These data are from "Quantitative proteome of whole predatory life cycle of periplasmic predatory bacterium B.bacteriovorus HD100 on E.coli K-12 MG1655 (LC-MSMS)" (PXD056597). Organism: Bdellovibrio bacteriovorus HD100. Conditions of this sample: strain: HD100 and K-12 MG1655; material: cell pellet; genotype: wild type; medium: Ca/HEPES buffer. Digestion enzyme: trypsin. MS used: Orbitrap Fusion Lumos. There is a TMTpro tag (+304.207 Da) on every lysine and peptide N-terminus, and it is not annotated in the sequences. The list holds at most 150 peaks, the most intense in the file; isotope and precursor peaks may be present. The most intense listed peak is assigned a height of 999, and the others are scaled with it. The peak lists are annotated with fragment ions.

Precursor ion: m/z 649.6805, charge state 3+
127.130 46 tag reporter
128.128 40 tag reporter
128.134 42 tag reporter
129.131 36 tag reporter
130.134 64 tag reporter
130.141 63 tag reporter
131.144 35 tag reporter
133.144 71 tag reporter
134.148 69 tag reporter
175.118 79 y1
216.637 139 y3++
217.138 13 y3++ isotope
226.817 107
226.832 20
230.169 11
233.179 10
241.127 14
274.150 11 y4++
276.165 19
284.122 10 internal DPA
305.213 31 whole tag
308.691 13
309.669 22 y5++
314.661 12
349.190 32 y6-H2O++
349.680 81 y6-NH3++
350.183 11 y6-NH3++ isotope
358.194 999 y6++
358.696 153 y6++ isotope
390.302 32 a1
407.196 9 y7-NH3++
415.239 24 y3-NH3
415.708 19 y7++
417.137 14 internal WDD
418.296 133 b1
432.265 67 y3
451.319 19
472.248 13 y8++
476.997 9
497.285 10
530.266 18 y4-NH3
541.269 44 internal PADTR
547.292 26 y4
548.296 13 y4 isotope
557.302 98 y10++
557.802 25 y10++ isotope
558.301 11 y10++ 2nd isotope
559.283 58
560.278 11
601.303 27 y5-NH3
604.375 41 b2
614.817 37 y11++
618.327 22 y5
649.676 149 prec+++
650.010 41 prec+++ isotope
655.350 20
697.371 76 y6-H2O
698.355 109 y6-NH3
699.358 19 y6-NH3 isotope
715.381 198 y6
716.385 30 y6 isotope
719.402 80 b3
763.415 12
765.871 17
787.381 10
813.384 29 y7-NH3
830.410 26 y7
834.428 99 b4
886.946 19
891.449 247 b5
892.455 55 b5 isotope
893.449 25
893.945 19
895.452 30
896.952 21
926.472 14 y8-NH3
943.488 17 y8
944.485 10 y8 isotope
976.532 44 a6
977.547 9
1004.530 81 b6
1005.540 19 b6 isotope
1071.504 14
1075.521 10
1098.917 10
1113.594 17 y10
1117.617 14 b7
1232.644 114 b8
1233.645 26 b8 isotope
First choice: LWDDGIIDPADTRR
How sure: 50%
Could also be: IWDDGIIDPADTRR (50%)
Precursor neutral mass: 1946.020 Da